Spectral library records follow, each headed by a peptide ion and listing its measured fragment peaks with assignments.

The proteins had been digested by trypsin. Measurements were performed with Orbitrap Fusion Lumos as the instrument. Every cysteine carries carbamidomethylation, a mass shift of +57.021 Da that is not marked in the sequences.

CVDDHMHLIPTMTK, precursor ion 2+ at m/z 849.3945
110.071	8	Imm-H
129.102	15	y1-H2O+
130.086	8	y1-NH3+
147.113	16	y1+
156.076	7	?
171.112	10	int PT-CO
181.097	13	int PT-H2O
199.107	16	int PT
227.113	7	?
230.149	9	y2-H2O+
232.111	26	a2+
248.160	31	y2+
312.137	11	int PTM-H2O
330.148	8	int PTM
379.143	11	?
379.200	22	y3+
413.186	8	?
431.196	7	int PTMT
480.250	14	y4+
559.289	18	y5-H2O+
577.300	99	y5+
599.223	19	a5+
627.218	26	b5+
682.261	7	?
690.386	16	y6+
730.267	10	a6+
747.364	8	?
758.258	31	b6+
862.387	9	?
867.317	23	a7+
878.302	9	?
895.315	73	b7+
940.525	14	y8+
980.406	32	a8+
991.386	7	?
1008.401	100	b8+
1093.494	12	a9+
1103.467	9	b9-H2O+
1121.482	81	b9+
1301.577	8	b11-H2O+
Match confidence: confident

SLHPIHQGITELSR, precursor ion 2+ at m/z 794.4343
110.071	33	Imm-H
138.066	2	?
173.128	2	a2+
175.118	3	y1+
183.148	2	?
235.118	4	int HP
251.150	2	int LH
266.124	2	int HQ
279.144	2	?
290.160	1	?
294.192	2	?
320.171	17	b3-H2O+
330.190	4	?
338.181	30	b3+
348.203	4	int LHP
375.235	3	y3+
435.235	2	b4+
476.263	1	int PIHQ
503.257	2	?
520.321	2	a5+
548.317	3	b5+
605.328	2	y5+
616.848	1	?
646.365	1	int PIHQGI
657.380	1	?
731.348	3	?
775.430	14	y7+
813.431	1	b7+
876.458	1	?
886.460	2	y8-NH3+
903.483	14	y8+
1023.510	1	y9-NH3+
1040.544	39	y9+
1153.632	8	y10+
1163.613	3	?
1232.658	4	y11-H2O+
1250.681	100	y11+
1369.736	16	y12-H2O+
1387.738	11	y12+
1569.857	2	?
Match confidence: confident

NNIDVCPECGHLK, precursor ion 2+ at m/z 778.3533
184.071	23	?
195.040	10	?
201.098	11	a2+
212.066	31	b2-NH3+
229.093	98	b2+
229.116	6	int ID
280.128	6	?
297.155	9	?
325.150	12	b3-NH3+
342.177	26	b3+
343.159	6	int NID
387.133	7	int CPE
397.255	11	y3+
423.150	12	?
440.175	20	b4-NH3+
454.277	13	y4+
457.203	23	b4+
553.218	10	?
581.212	19	int PECGH
614.307	25	y5+
666.302	8	?
694.297	17	int PECGHL
713.245	6	?
741.242	11	?
743.351	7	y6+
822.392	8	y7-H2O+
826.331	6	?
840.404	100	y7+
854.328	11	?
927.343	7	?
955.337	12	?
982.423	7	y8-H2O+
983.411	10	y8-NH3+
1000.431	73	y8+
1040.432	6	?
1068.422	9	?
1099.500	29	y9+
1196.510	7	y10-H2O+
1214.528	68	y10+
1327.611	14	y11+
Match confidence: confident

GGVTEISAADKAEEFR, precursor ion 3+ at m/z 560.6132
127.086	21	?
129.102	11	?
136.076	5	?
173.128	8	int VT-CO
175.119	6	y1+
199.180	9	?
201.123	8	int VT
203.102	12	int TE-CO
214.118	8	b3+
215.139	7	?
227.175	5	?
231.097	26	int TE
240.170	42	?
268.165	50	?
294.180	45	?
297.155	5	b4-H2O+
312.155	5	?
315.166	8	b4+
322.187	19	y2+
415.234	22	?
426.198	5	b5-H2O+
448.218	6	?
451.229	7	y3+
516.319	5	?
580.270	10	y4+
633.277	15	?
651.309	27	y5+
732.343	10	?
779.404	27	y6+
894.432	14	y7+
895.413	26	?
921.437	6	?
965.469	37	y8+
1036.503	35	y9+
1123.536	100	y10+
1236.619	66	y11+
1347.646	16	y12-H2O+
1365.661	33	y12+
1448.699	6	y13-H2O+
1466.710	69	y13+
Match confidence: confident